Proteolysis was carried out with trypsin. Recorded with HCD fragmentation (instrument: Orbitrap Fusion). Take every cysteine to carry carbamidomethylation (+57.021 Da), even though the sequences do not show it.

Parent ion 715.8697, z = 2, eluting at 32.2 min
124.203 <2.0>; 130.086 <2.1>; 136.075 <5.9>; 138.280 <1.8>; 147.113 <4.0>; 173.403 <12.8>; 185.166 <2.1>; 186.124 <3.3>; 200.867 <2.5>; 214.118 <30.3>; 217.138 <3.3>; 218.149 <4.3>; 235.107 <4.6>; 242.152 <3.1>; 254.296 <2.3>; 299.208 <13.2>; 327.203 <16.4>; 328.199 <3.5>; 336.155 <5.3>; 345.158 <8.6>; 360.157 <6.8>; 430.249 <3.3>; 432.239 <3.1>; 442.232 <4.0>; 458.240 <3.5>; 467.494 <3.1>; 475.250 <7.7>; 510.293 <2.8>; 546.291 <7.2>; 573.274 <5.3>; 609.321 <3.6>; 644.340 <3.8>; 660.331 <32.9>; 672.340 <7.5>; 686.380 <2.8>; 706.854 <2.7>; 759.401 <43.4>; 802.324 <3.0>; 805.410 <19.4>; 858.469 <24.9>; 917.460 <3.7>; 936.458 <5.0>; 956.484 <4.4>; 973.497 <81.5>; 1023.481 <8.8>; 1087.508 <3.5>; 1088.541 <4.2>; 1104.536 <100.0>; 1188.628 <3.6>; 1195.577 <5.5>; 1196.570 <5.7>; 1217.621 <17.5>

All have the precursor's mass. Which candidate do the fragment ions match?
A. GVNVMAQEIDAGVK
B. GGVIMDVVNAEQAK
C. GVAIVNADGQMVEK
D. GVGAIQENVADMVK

Choice B (GGVIMDVVNAEQAK).

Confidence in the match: 0.99
Peak assignments:
130.086 y1-NH3
147.113 y1
186.124 a3
214.118 b3
218.149 y2
299.208 a4
327.203 b4
328.199 y3-H2O
360.157 internal IMD
430.249 a5
458.240 b5
475.250 y4
546.291 y5
573.274 b6
644.340 a7
660.331 y6
672.340 b7
759.401 y7
858.469 y8
956.484 b10
973.497 y9
1087.508 y10-NH3
1104.536 y10
1195.577 b12-H2O
1196.570 b12-NH3
1217.621 y11